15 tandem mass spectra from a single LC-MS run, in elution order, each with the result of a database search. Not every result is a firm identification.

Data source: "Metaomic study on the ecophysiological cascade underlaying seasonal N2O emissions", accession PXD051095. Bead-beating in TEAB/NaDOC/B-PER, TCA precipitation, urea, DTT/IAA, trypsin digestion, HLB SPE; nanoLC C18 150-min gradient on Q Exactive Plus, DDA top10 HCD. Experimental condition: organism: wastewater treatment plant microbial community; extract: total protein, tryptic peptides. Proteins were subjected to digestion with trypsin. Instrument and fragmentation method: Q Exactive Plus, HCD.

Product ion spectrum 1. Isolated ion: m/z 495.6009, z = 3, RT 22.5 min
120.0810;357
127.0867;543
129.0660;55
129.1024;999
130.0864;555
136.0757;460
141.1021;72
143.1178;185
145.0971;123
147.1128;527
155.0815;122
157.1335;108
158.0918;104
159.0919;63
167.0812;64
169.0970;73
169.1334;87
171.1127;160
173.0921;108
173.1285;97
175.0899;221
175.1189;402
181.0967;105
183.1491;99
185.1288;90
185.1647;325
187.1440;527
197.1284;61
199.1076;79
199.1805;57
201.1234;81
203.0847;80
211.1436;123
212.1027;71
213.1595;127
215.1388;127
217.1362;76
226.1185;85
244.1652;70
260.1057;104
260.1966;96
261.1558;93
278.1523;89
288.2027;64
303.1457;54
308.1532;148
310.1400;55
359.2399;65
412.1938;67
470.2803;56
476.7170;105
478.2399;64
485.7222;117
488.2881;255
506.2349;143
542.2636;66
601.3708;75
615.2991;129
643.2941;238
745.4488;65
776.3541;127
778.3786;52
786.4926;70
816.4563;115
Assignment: YRGEHPTEIAALK
Chance of being right: 99%
Could also be: none
Interpreted peaks: y1-H2O at 129.1024 | y1-NH3 at 130.0864 | immonium Y at 136.0757 | y1 at 147.1128 | y2 at 260.1966 | b2-NH3 at 303.1457 | b7-H2O^2+ at 412.1938 | b8-H2O^2+ at 476.7170 | a4 at 478.2399 | b8^2+ at 485.7222 | b4 at 506.2349 | b9^2+ at 542.2636 | a5 at 615.2991 | b5 at 643.2941 | y7 at 745.4488

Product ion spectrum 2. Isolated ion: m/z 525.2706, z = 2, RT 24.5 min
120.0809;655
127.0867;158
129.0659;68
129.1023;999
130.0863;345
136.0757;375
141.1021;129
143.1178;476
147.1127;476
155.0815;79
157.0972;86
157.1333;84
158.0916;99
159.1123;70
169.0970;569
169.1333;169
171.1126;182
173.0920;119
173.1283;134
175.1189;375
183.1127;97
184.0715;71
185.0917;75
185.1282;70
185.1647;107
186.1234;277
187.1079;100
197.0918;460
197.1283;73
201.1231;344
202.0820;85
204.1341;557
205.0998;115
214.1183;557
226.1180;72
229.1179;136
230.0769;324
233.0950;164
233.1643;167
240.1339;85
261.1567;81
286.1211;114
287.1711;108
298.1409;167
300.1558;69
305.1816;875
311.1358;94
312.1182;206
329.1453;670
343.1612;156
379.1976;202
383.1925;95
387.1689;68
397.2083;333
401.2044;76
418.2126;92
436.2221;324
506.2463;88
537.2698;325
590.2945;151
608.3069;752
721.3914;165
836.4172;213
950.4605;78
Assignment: VNDIATMTGK
Chance of being right: 99%
Could also be: none
Interpreted peaks: y1-H2O at 129.1023 | y1-NH3 at 130.0863 | y1 at 147.1127 | int(AT-H2O) at 155.0815 | int(IA-CO) at 157.1333 | int(AT) at 173.0920 | int(IA) at 185.1282 | a2 at 186.1234 | y2-NH3 at 187.1079 | b2-NH3 at 197.0918 | int(DI-CO) at 201.1231 | int(ND-CO) at 202.0820 | y2 at 204.1341 | int(TM-CO) at 205.0998 | b2 at 214.1183 | int(DI) at 229.1179 | int(ND) at 230.0769 | int(TM) at 233.0950 | y3-H2O at 287.1711 | int(DIA) at 300.1558 | y3 at 305.1816 | b3-H2O at 311.1358 | b3-NH3 at 312.1182 | b3 at 329.1453 | int(NDI) at 343.1612 | int(DIAT) at 401.2044 | y4-H2O at 418.2126 | y4 at 436.2221 | y5 at 537.2698 | y6-H2O at 590.2945 | y6 at 608.3069 | y7 at 721.3914 | y8 at 836.4172 | y9 at 950.4605

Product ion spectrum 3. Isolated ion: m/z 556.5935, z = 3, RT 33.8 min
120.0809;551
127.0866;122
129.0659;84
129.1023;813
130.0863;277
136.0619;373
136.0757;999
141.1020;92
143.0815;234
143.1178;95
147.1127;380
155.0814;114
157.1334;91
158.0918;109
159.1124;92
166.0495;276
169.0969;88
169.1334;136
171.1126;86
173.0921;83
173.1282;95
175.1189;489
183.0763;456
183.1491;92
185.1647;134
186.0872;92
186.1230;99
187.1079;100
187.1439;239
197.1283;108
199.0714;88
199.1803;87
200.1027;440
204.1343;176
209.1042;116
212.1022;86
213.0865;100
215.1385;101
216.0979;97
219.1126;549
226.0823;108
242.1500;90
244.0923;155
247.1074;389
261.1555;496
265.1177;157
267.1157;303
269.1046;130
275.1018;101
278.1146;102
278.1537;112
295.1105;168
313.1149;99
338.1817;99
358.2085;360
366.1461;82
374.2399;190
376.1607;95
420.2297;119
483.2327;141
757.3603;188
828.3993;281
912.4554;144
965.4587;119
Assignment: AANESVMHAGQYAYR
Chance of being right: 90%
Could also be: none
Interpreted peaks: immonium Y at 136.0757 | b2 at 143.0815 | y1-NH3 at 158.0918 | y1 at 175.1189 | y2 at 338.1817 | y8^2+ at 483.2327 | y6 at 757.3603 | y7 at 828.3993 | y8 at 965.4587

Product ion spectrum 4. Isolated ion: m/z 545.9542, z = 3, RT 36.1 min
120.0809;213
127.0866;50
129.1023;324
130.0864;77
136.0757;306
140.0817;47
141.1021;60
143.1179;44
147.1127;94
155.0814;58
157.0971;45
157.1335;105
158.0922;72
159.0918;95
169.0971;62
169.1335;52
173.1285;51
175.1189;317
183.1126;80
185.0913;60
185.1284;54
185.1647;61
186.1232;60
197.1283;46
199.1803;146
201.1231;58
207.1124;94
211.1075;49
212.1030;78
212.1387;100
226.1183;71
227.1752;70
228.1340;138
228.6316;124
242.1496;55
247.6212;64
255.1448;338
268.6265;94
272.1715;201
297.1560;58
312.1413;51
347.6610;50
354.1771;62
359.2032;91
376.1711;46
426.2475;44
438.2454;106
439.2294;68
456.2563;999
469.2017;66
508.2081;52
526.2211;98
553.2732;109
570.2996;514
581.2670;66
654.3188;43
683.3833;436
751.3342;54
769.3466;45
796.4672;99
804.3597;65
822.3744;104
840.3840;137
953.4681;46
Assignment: EGKGDGPAGAILNPSPR
Chance of being right: 99%
Could also be: none
Interpreted peaks: int(GP-CO) at 127.0866 | int(PA-CO) at 141.1021 | int(GP) at 155.0814 | int(PS-CO) at 157.0971 | int(AI-CO) at 157.1335 | y1-NH3 at 158.0922 | int(PA) at 169.0971 | y1 at 175.1189 | int(PS) at 185.0913 | int(AI) at 185.1284 | int(GK) at 186.1232 | int(IL-CO) at 199.1803 | int(NP) at 212.1030 | int(GPA) at 226.1183 | int(IL) at 227.1752 | int(LN) at 228.1340 | y4^2+ at 228.6316 | int(GAI) at 242.1496 | y2-NH3 at 255.1448 | y2 at 272.1715 | b3-H2O at 297.1560 | b7-H2O^2+ at 312.1413 | b8-H2O^2+ at 347.6610 | b4-H2O at 354.1771 | y3 at 359.2032 | b9-H2O^2+ at 376.1711 | y4-H2O at 438.2454 | y4-NH3 at 439.2294 | y4 at 456.2563 | b5-H2O at 469.2017 | b6-H2O at 526.2211 | y5-NH3 at 553.2732 | y5 at 570.2996 | y6 at 683.3833 | b9-H2O at 751.3342 | b9 at 769.3466 | y7 at 796.4672 | b10-H2O at 822.3744 | b10 at 840.3840 | b11 at 953.4681

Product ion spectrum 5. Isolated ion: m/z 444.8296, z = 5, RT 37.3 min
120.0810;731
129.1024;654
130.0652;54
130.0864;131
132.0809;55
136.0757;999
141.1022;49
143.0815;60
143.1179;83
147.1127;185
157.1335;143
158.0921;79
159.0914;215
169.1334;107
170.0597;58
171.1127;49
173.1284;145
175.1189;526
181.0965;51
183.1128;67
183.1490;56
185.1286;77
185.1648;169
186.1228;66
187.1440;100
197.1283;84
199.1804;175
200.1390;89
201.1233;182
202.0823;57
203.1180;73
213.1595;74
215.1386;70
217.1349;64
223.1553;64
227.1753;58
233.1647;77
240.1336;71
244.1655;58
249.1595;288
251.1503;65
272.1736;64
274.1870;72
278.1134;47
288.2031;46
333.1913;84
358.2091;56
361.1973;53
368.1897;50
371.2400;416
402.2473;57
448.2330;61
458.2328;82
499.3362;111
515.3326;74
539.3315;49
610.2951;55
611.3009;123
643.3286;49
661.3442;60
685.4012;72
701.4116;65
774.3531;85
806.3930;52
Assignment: IYQRPFGGHMSNFGEKPVR
Chance of being right: 90%
Could also be: none
Interpreted peaks: immonium F at 120.0810 | immonium Y at 136.0757 | y1-NH3 at 158.0921 | int(PV-CO) at 169.1334 | y1 at 175.1189 | y3^2+ at 186.1228 | int(PV) at 197.1283 | int(SN) at 202.0823 | a2 at 249.1595 | y2 at 274.1870 | y3 at 371.2400 | int(YQR) at 448.2330 | y4 at 499.3362 | y6 at 685.4012

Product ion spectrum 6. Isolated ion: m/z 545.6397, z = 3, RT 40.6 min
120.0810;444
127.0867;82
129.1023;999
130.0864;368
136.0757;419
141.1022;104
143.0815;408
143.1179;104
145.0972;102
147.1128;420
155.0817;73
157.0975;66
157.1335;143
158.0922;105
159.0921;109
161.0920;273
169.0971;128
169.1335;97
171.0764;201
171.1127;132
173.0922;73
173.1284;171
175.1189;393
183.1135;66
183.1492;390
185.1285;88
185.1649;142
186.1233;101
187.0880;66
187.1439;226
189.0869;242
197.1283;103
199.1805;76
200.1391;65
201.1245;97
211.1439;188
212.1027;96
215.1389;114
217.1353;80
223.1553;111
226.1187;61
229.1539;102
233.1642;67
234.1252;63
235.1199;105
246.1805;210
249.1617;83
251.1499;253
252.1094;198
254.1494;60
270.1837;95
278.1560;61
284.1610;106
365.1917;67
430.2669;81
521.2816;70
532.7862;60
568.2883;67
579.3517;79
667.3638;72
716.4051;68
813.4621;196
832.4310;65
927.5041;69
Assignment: STLGVLHNPHSFVVK
Chance of being right: 99%
Could also be: none
Interpreted peaks: immonium F at 120.0810 | y1-H2O at 129.1023 | y1-NH3 at 130.0864 | y1 at 147.1128 | a2 at 161.0920 | b2-H2O at 171.0764 | y3^2+ at 173.1284 | b2 at 189.0869 | y2-NH3 at 229.1539 | y2 at 246.1805 | b3-H2O at 284.1610 | int(LHN) at 365.1917 | y9^2+ at 532.7862 | int(PHSFV) at 568.2883 | y5 at 579.3517 | y6 at 716.4051 | y7 at 813.4621 | y8 at 927.5041

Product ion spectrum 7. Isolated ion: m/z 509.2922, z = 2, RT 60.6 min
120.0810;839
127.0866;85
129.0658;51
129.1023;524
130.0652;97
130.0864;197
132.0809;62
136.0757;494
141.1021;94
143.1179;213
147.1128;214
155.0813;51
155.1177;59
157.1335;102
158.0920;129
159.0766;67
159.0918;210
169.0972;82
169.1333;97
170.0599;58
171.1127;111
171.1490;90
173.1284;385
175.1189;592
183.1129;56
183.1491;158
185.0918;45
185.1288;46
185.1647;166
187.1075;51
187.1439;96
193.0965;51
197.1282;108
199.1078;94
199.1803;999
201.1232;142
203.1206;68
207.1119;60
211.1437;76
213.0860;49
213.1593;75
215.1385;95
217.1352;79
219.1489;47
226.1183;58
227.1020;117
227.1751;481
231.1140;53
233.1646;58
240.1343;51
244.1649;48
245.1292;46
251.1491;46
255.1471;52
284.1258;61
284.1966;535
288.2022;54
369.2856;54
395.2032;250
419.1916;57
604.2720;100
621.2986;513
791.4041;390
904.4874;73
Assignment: ILGLPEGYR
Chance of being right: 99%
Could also be: none
Interpreted peaks: immonium Y at 136.0757 | int(LG-CO) at 143.1179 | y1-NH3 at 158.0920 | int(LG) at 171.1127 | y1 at 175.1189 | int(LP-CO) at 183.1491 | int(PE-CO) at 199.1078 | a2 at 199.1803 | int(LP) at 211.1437 | int(PE) at 227.1020 | b2 at 227.1751 | int(PEG) at 284.1258 | b3 at 284.1966 | y3 at 395.2032 | y5-NH3 at 604.2720 | y5 at 621.2986 | y7 at 791.4041 | y8 at 904.4874

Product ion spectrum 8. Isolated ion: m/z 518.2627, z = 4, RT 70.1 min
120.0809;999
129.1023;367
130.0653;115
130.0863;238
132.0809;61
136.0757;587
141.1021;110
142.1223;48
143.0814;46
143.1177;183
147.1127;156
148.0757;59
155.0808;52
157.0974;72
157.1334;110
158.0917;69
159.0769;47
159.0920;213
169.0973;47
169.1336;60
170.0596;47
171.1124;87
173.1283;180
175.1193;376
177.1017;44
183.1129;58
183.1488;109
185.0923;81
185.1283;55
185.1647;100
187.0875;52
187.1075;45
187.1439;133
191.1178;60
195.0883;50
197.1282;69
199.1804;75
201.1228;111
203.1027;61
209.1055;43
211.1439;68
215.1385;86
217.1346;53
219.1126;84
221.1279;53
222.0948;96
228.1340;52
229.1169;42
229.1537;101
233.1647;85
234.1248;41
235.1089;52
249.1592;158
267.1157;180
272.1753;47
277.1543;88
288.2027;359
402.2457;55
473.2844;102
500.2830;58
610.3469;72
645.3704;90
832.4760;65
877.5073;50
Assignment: MYTLGHDFMPPGIHAGGLR
Chance of being right: 60%
Could also be: APTFNELFFPNFGNANLR picked at isotope +1 (10%); other (30%)
More than one sequence is compatible with the scan.
Interpreted peaks, assuming the first: immonium F at 120.0809 | immonium Y at 136.0757 | y1-NH3 at 158.0917 | y1 at 175.1193 | int(GGL) at 228.1340 | a2 at 267.1157 | y2 at 288.2027 | y4 at 402.2457 | y5 at 473.2844 | y6 at 610.3469 | y9 at 877.5073

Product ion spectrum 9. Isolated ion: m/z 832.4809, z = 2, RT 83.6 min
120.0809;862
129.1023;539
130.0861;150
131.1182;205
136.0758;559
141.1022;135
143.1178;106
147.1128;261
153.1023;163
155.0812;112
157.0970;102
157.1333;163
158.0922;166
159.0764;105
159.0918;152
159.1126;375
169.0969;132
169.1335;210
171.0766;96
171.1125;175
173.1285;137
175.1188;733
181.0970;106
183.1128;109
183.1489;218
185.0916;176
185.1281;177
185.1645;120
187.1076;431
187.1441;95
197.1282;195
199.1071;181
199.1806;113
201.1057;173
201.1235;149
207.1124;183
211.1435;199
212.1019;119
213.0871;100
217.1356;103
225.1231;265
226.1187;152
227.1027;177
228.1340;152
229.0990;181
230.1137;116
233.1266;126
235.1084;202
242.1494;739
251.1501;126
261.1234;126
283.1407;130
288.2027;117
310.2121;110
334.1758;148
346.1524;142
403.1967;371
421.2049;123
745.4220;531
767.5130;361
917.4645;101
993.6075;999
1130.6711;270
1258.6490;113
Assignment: SVFSIHPEPLVVLAR
Chance of being right: 99%
Could also be: none
Interpreted peaks: immonium F at 120.0809 | y1-NH3 at 158.0922 | a2 at 159.1126 | b2-H2O at 169.0969 | y1 at 175.1188 | b2 at 187.1076 | int(PLV) at 310.2121 | b3 at 334.1758 | b4-H2O at 403.1967 | b4 at 421.2049 | b14^2+ at 745.4220 | y7 at 767.5130 | y9 at 993.6075 | y10 at 1130.6711

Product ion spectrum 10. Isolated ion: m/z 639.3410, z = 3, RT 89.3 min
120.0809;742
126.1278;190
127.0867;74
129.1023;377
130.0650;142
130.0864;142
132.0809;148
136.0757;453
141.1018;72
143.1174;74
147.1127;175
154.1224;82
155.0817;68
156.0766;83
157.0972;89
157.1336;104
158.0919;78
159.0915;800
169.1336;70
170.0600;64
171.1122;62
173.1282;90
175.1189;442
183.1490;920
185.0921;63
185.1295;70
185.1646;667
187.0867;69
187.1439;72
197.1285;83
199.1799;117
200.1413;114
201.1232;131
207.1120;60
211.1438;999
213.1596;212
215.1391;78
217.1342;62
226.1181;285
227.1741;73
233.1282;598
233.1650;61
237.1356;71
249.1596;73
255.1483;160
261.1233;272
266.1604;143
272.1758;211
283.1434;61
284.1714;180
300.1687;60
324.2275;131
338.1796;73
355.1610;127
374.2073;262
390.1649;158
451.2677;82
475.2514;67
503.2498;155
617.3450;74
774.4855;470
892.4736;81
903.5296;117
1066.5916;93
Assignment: LVWLSPQEAGAFYAVHK
Chance of being right: 90%
Could also be: none
Interpreted peaks: immonium F at 120.0809 | y1-H2O at 129.1023 | y1-NH3 at 130.0864 | immonium Y at 136.0757 | y1 at 147.1127 | immonium W at 159.0915 | a2 at 185.1646 | b2 at 213.1596 | y2-H2O at 266.1604 | y2 at 284.1714 | int(PQE) at 355.1610 | y5 at 617.3450 | y8 at 892.4736

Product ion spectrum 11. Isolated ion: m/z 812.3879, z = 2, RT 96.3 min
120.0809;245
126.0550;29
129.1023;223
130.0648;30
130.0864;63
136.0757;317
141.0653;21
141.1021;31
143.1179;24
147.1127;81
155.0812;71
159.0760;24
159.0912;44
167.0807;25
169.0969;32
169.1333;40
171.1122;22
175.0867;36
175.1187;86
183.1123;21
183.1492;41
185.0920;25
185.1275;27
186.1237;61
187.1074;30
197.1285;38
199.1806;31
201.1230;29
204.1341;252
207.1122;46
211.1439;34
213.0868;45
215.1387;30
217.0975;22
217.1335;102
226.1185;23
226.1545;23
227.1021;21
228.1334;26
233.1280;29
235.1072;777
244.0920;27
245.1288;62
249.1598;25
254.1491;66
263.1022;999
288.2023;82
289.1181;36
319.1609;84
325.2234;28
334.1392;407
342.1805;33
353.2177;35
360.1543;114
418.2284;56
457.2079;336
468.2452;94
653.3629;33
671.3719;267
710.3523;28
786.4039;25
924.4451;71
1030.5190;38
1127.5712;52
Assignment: DFAYPPFDPGVVDGK
Chance of being right: 99%
Could also be: none
Interpreted peaks: immonium F at 120.0809 | y1-H2O at 129.1023 | y1-NH3 at 130.0864 | immonium Y at 136.0757 | y1 at 147.1127 | int(PG) at 155.0812 | int(DP-CO) at 185.0920 | y2-H2O at 186.1237 | y2-NH3 at 187.1074 | y2 at 204.1341 | int(DP) at 213.0868 | int(PF-CO) at 217.1335 | a2 at 235.1072 | int(PF) at 245.1288 | int(PGV) at 254.1491 | b2 at 263.1022 | y3 at 319.1609 | b3 at 334.1392 | int(PPF) at 342.1805 | int(PGVV) at 353.2177 | int(PFD) at 360.1543 | y4 at 418.2284 | int(PPFD) at 457.2079 | int(PGVVD) at 468.2452 | y7-H2O at 653.3629 | y7 at 671.3719 | y8 at 786.4039 | y10 at 1030.5190 | y11 at 1127.5712

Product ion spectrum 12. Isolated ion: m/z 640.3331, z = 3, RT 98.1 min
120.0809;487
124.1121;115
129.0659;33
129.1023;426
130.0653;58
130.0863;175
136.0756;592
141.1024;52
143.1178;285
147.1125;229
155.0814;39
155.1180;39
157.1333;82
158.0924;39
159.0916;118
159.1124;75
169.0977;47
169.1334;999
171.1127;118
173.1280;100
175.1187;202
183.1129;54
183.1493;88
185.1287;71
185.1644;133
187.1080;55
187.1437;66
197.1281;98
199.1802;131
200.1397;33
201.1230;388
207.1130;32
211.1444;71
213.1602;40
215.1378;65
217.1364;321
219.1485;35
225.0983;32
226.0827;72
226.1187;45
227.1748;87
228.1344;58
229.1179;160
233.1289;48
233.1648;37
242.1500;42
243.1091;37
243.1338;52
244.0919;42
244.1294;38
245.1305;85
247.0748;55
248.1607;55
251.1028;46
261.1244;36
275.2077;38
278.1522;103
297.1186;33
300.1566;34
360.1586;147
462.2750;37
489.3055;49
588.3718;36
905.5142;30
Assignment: LMDILDPTDKTVDALMK
Chance of being right: 45%
Could also be: LMDIIDPTDKTVDALMK (45%)
I/L variants: identical fragment masses.
Interpreted peaks, assuming the first: y1-H2O at 129.1023 | y1-NH3 at 130.0863 | y1 at 147.1125 | a2 at 217.1364 | b2 at 245.1305 | y2-NH3 at 261.1244 | y2 at 278.1522 | b3 at 360.1586 | y4 at 462.2750 | y8 at 905.5142

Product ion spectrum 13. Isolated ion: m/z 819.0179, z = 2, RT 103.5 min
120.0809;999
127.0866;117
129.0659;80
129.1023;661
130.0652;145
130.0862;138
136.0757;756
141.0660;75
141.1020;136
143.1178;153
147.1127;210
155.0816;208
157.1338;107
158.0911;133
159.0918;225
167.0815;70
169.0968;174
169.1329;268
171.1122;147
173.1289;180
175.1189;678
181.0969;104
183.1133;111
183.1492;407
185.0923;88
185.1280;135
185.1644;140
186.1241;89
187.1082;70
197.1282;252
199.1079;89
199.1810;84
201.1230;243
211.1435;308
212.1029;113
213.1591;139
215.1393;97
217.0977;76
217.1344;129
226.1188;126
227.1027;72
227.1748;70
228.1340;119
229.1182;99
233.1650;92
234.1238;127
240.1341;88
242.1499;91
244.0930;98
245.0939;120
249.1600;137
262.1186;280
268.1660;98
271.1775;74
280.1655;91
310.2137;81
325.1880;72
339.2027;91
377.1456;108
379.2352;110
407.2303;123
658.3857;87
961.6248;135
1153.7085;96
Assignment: (-17.03)-QPVVLRPLPGLPVIR
Chance of being right: 90%
Could also be: none
Interpreted peaks: y1-NH3 at 158.0911 | y1 at 175.1189 | a2 at 181.0969 | y2-NH3 at 271.1775 | a3 at 280.1655 | a4 at 379.2352 | b4 at 407.2303 | y9 at 961.6248 | b11 at 1153.7085

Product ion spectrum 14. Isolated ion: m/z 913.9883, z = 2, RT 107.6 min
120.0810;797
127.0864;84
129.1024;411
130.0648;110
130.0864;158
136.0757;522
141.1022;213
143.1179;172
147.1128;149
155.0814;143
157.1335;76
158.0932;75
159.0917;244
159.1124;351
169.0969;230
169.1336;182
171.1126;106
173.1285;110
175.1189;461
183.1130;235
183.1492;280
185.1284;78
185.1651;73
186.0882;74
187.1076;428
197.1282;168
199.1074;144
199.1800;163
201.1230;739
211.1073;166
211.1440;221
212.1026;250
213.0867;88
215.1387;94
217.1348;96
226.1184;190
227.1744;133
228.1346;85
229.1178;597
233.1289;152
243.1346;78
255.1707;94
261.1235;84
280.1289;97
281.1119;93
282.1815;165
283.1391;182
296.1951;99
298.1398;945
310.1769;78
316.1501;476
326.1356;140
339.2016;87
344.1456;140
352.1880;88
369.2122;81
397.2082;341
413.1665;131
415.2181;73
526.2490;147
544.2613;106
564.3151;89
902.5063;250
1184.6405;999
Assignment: DLSVEVPNAPQIFLER
Chance of being right: 99%
Could also be: none
Interpreted peaks: immonium F at 120.0810 | int(AP-CO) at 141.1022 | y1-NH3 at 158.0932 | int(SV-CO) at 159.1124 | int(AP) at 169.0969 | int(VP-CO) at 169.1336 | y1 at 175.1189 | int(NA) at 186.0882 | int(SV) at 187.1076 | int(VP) at 197.1282 | a2 at 201.1230 | b2-H2O at 211.1073 | int(PN) at 212.1026 | int(LE-CO) at 215.1387 | int(PQ) at 226.1184 | b2 at 229.1178 | int(LE) at 243.1346 | int(PNA) at 283.1391 | b3-H2O at 298.1398 | b3 at 316.1501 | int(PQI) at 339.2016 | b4-H2O at 397.2082 | b4 at 415.2181 | b5-H2O at 526.2490 | b5 at 544.2613 | y4 at 564.3151 | y7 at 902.5063 | y10 at 1184.6405

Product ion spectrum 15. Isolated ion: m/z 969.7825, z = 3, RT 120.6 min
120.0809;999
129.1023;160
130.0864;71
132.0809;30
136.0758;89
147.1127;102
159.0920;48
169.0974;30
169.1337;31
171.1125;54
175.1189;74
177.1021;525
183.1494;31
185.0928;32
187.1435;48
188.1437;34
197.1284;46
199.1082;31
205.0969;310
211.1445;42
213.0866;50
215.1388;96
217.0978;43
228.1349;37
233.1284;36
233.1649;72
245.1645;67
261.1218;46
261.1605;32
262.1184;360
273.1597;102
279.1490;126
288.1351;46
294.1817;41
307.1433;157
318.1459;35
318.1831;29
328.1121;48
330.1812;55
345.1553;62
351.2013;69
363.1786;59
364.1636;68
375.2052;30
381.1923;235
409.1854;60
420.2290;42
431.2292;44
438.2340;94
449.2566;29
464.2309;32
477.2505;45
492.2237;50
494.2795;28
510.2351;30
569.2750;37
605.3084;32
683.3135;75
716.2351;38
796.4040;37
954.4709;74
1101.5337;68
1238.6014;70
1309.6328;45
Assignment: GFGFITPDDGSEDLFAHFSAINMSGFK
Chance of being right: 95%
Could also be: none
Interpreted peaks: immonium F at 120.0809 | y1-H2O at 129.1023 | y1-NH3 at 130.0864 | y1 at 147.1127 | int(TP-CO) at 171.1125 | a2 at 177.1021 | int(PD-CO) at 185.0928 | int(IT-CO) at 187.1435 | int(IT-H2O) at 197.1284 | int(TP) at 199.1082 | b2 at 205.0969 | int(PD) at 213.0866 | int(IT) at 215.1388 | int(IN) at 228.1349 | int(FI-CO) at 233.1649 | int(FI) at 261.1605 | b3 at 262.1184 | y2 at 294.1817 | int(GFI) at 318.1831 | int(PDD) at 328.1121 | y3 at 351.2013 | a4 at 381.1923 | b4 at 409.1854 | y4-H2O at 420.2290 | y4 at 438.2340 | y5 at 569.2750 | b6-H2O at 605.3084 | y6 at 683.3135 | y7 at 796.4040 | y9 at 954.4709 | y10 at 1101.5337 | y11 at 1238.6014 | y12 at 1309.6328